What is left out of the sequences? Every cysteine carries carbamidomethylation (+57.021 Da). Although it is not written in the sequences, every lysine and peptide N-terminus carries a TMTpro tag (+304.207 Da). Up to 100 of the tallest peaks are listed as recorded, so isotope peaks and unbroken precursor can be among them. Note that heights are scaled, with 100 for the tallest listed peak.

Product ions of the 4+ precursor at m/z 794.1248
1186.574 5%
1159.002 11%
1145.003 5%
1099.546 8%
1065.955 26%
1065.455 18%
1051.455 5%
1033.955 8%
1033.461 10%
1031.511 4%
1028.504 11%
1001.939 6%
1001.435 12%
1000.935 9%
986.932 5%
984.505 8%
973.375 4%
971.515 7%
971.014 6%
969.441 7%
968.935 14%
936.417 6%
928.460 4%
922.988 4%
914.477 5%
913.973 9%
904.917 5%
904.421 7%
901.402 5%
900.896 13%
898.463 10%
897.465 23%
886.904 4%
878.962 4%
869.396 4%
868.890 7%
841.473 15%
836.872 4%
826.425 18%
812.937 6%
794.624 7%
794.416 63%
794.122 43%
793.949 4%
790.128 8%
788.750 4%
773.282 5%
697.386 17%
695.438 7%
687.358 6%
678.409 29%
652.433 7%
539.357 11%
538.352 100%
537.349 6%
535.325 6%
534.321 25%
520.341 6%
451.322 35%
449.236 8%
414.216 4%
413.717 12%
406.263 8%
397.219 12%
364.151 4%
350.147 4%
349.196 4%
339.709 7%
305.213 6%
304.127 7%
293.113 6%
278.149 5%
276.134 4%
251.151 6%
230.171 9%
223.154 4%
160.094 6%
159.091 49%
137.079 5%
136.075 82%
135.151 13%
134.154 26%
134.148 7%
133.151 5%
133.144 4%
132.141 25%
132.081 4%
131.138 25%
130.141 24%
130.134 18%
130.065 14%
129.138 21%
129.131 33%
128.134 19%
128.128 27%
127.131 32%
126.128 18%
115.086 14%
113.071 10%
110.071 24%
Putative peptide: TQYEAMASSNM(ox)HEAEEWYR(cit)SK
Estimated confidence: high
Matched intensity: 72% | Cleavages seen: 15 of 20 | Protein match: Glial fibrillary acidic protein (GFAP, P14136) | Protein positions: 240-260
Peaks accounted for:
451.322	y1
538.352	y2
695.438	y3
687.358	y8++
406.263	b1
534.321	b2
697.386	b3
826.425	b4
897.465	b5
1028.504	b6
1099.546	b7
1186.574	b8
900.896	b13++
936.417	b14++
1000.935	b15++
1065.455	b16++
520.341	y2-H2O
678.409	y3-NH3
339.709	y3-NH3++
841.473	y4-NH3
794.122	p++++
293.113	internal YE
364.151	internal YEA
110.071	imm H
136.075	imm Y
159.091	imm W
305.213	tag ion
126.128	reporter ion
127.131	reporter ion
128.128	reporter ion
128.134	reporter ion
129.131	reporter ion
129.138	reporter ion
130.134	reporter ion
130.141	reporter ion
131.138	reporter ion
132.141	reporter ion
133.144	reporter ion
133.151	reporter ion
134.148	reporter ion
134.154	reporter ion
135.151	reporter ion
137.079	imm Y iso1
160.094	imm W iso1
535.325	b2 iso1
539.357	y2 iso1
898.463	b5 iso1
901.402	b13++ iso1
1001.435	b15++ iso1
1001.939	b15++ iso2
1065.955	b16++ iso1

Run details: Source species: Homo sapiens. Sample details: run type: fraction series; material: spinal cord tissue; extract: high-pH reversed-phase peptide fraction; fraction: 60. The digesting enzyme was trypsin. Fragmentation was carried out by HCD, with Orbitrap Astral as the instrument.